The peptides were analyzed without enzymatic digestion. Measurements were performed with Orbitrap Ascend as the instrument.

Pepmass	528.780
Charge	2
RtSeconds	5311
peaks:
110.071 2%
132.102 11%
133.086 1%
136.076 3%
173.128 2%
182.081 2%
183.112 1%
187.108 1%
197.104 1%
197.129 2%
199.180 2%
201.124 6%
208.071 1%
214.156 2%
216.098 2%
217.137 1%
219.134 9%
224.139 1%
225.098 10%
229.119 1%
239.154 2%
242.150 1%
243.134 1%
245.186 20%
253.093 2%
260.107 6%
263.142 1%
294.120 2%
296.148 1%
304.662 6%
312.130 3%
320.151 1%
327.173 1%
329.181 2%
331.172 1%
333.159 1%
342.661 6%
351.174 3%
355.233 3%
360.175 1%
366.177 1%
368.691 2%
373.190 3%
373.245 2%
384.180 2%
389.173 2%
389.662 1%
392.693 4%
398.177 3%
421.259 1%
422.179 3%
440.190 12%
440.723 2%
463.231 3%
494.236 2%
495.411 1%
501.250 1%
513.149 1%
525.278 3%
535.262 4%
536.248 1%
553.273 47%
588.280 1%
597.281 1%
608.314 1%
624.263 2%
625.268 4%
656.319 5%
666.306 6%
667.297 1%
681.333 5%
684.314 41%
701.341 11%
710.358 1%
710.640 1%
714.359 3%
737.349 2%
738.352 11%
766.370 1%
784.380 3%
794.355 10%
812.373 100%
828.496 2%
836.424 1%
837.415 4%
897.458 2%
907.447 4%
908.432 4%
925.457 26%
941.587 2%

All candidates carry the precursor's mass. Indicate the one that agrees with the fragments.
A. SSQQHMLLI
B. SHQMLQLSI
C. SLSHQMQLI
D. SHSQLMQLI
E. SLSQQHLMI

D. Ion matches (b and y): 5 for A, 6 for B, 10 for C, 12 for D and 6 for E.

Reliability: firm
Ions assigned: 110.071 imm H | 132.102 y1 | 197.104 a2 | 214.156 int. QL-CO | 216.098 int. SQ | 225.098 b2 | 242.150 int. QL | 245.186 y2 | 260.107 int. MQ | 294.120 b3-H2O | 312.130 b3 | 329.181 int. SQL | 342.661 b6^2 | 355.233 y3-H2O | 373.190 int. QLM | 373.245 y3 | 398.177 b7-NH3^2 | 422.179 b4-H2O | 440.190 b4 | 463.231 b8^2 | 501.250 int. QLMQ | 525.278 a5 | 535.262 b5-H2O | 536.248 b5-NH3 | 553.273 b5 | 656.319 a6 | 666.306 b6-H2O | 684.314 b6 | 784.380 a7 | 794.355 b7-H2O | 812.373 b7 | 897.458 a8 | 907.447 b8-H2O | 908.432 b8-NH3 | 925.457 b8